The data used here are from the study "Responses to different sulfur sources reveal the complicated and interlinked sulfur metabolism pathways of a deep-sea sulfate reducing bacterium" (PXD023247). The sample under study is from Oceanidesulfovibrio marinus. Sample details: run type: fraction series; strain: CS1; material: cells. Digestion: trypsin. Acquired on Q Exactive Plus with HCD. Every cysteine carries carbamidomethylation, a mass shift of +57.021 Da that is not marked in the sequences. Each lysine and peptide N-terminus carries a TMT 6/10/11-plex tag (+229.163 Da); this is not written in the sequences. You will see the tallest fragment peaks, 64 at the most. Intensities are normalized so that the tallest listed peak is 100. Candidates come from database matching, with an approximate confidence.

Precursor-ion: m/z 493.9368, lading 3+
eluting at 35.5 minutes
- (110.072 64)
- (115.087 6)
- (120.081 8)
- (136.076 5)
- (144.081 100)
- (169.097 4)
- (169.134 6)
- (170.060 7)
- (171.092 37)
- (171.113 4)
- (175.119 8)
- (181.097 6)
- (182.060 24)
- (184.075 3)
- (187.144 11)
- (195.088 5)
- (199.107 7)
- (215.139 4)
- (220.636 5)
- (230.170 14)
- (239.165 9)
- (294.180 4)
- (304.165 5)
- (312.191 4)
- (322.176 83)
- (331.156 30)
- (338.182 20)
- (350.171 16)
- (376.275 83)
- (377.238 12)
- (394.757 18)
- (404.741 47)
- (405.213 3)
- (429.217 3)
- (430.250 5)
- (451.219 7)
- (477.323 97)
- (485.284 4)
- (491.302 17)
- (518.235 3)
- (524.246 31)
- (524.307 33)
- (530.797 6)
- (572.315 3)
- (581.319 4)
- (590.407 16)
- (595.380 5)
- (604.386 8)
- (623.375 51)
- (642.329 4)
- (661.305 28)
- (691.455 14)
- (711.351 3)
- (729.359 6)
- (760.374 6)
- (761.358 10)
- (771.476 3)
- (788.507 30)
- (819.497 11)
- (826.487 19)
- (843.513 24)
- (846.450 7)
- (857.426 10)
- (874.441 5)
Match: FFVPVHGEYR
Estimated confidence: almost certain, 99%
Elemental formula: C69[13C]4H103N16[15N]O16 | Calculated mass: 1478.7873 Da | Precursor mass error: +0.8 ppm | Share of listed intensity explained: 30% | Backbone bonds with an ion: 8 of 9 | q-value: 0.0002
Marked peaks: 110.072 immonium H | 120.081 immonium F | 136.076 immonium Y | 175.119 y(1) | 230.170 cleaved tag | 331.156 y(5)^2 | 338.182 y(2) | 377.238 b(1) | 429.217 y(7)^2 | 524.246 y(4) | 524.307 b(2) | 595.380 a(3) | 623.375 b(3) | 661.305 y(5) | 760.374 y(6) | 819.497 b(5) | 857.426 y(7)